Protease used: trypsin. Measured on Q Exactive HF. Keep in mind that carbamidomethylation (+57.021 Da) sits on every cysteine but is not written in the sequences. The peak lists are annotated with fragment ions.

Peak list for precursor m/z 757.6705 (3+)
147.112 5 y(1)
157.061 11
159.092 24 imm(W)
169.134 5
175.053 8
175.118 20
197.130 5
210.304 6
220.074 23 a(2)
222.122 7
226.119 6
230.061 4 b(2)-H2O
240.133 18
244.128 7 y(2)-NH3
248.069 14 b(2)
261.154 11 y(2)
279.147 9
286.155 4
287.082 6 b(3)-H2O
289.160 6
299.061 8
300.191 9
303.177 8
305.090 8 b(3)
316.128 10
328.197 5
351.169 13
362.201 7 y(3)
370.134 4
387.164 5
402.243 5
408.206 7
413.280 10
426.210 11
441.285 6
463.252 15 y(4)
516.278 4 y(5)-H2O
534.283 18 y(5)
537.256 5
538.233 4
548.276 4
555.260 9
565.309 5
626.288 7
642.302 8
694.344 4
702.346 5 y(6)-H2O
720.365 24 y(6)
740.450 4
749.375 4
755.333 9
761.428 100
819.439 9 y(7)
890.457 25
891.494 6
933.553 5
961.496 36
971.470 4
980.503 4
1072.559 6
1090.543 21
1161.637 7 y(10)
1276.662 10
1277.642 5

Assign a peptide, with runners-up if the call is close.
CSGPM(+15.99)CTHYTQIVWATTNK, high, 99%

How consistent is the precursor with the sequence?
Since the calculated m/z is 757.6712, the error works out to -1.0 ppm.